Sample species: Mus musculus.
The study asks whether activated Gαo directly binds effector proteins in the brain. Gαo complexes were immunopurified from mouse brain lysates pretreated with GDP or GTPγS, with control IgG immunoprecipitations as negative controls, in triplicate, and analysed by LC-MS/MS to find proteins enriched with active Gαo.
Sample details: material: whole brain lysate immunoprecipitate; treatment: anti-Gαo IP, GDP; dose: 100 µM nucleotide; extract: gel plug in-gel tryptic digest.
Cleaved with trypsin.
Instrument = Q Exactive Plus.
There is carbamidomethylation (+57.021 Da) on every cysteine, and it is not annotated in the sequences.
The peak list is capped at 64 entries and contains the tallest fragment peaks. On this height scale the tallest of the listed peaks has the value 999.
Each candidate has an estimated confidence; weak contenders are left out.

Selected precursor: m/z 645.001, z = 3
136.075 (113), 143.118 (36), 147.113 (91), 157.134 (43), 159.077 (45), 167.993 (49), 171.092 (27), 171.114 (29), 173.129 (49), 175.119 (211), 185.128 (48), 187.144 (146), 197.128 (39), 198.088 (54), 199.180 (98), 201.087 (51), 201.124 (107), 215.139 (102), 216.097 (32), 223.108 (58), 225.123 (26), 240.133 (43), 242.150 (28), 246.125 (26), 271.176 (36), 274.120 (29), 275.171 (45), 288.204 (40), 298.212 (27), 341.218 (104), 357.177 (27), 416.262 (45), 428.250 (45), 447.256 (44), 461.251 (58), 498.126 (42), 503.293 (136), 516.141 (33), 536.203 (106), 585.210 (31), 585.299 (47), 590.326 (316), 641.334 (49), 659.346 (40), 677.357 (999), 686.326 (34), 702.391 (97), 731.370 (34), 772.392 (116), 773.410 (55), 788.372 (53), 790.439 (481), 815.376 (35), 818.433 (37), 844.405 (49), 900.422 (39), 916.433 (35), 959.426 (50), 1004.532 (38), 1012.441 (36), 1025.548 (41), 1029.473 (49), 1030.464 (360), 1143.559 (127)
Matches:
* GSAEEEKIDAILSSSQIR (prob. 99%)
PTMs: none | Theoretical neutral mass: 1931.9800 Da | Matched intensity: 62% | Cleavages seen: 11 of 17 | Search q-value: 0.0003 | Organism: Mus musculus
Labelled peaks: internal-AI-CO 157.134, internal-SA 159.077, internal-LS-CO 173.129, y1 175.119, internal-AI 185.128, b3-H2O 198.088, internal-AE 201.087, internal-LS 201.124, b3 216.097, internal-QI 242.150, y2-NH3 271.176, y2 288.204, internal-AIL 298.212, y3 416.262, internal-KIDA 428.250, y4 503.293, b6-H2O 585.210, y5 590.326, y6-H2O 659.346, y6 677.357, y7-NH3 773.410, y7 790.439, b8 844.405, b9 959.426, b10 1030.464, b11 1143.559